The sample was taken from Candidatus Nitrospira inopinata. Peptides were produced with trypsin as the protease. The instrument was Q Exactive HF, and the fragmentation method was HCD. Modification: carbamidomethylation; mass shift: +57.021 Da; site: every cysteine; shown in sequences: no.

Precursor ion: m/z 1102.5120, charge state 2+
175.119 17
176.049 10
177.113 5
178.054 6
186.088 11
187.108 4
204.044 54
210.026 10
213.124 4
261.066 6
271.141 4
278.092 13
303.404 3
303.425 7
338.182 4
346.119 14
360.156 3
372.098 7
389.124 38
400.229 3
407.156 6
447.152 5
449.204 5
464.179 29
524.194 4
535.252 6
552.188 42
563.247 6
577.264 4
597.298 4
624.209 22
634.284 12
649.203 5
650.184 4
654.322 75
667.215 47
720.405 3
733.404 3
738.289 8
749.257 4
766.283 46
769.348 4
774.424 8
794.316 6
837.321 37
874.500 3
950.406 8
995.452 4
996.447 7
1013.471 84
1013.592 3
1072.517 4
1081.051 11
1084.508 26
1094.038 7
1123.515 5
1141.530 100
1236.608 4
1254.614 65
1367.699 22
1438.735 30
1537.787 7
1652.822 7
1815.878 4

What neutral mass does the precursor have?
Evaluating 2 × (m/z − 1.00728) gives 2203.009 Da.

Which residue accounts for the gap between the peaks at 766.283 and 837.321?
The two peaks differ by 71.038; this matches alanine (A), residue mass 71.037.

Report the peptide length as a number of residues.
Number of residues: 20.

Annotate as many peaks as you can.
- y_1, 175.12
- a_1, 176.05
- internal GQ, 186.09
- b_1, 204.04
- b_2, 261.07
- y_2, 338.18
- internal PFD, 360.16
- b_3-NH3, 372.10
- b_3, 389.12
- internal QYD, 407.16
- internal YDVA, 449.20
- internal GQYD, 464.18
- a_4, 524.19
- b_4, 552.19
- y_5, 597.30
- b_5-H2O, 649.20
- b_5-NH3, 650.18
- y_6, 654.32
- b_5, 667.22
- a_6, 738.29
- b_6-NH3, 749.26
- b_6, 766.28
- y_7, 769.35
- b_7, 837.32
- b_8, 950.41
- y_9-H2O, 995.45
- y_9-NH3, 996.45
- y_9, 1013.47
- y_10, 1084.51
- y_11-H2O, 1123.52
- y_11, 1141.53
- y_12-H2O, 1236.61
- y_12, 1254.61
- y_13, 1367.70
- y_14, 1438.74
- y_16, 1652.82

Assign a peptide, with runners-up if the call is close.
[Carbamyl]-CGQYDVAILGAPFDGGTTYR
Estimated confidence: 90%